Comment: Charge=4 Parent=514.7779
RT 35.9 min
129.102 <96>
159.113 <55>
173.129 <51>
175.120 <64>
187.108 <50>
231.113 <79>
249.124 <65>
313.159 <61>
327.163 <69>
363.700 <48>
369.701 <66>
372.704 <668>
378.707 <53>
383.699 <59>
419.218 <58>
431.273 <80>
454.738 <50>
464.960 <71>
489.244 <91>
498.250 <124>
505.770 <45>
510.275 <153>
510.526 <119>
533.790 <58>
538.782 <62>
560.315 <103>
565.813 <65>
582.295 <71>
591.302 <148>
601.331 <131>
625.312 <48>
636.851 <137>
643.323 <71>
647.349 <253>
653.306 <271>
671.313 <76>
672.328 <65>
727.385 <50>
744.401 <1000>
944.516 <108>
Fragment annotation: 175.120 y1 +R, 431.273 y3 +KQ, 560.315 y4 +E, 647.349 y5 +S, 744.401 y6 +P, 372.704 y6^2, 944.516 y8 +SI, 565.813 y10^2 +SV, 601.331 y11^2 +A, 636.851 y12^2 +A, 671.313 b5, 363.700 y6-H2O^2, 653.306 b5-H2O, 383.699 b6-H2O^2, 419.218 b7-H2O^2, 454.738 b8-H2O^2, 498.250 b9-H2O^2, 591.302 b11-H2O^2, 249.124 a2, 643.323 a5, 510.275 precursor-H2O^4, 159.113 internal SV-CO, 187.108 internal SV, 510.526 precursor-H2O^4 iso1
Interpretation: EFKEHIAASVSIPSEKQR
P(correct): 0.99
Monoisotopic mass: 2055.0749 Da | Error: +3.7 ppm | Matched intensity: 79% | Bonds covered: 10 of 17 | Protein match: Large proline-rich protein BAG6 (BAG6, P46379) | Species: Homo sapiens

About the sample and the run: Species sampled: Homo sapiens. Protease used: trypsin. These are HCD spectra.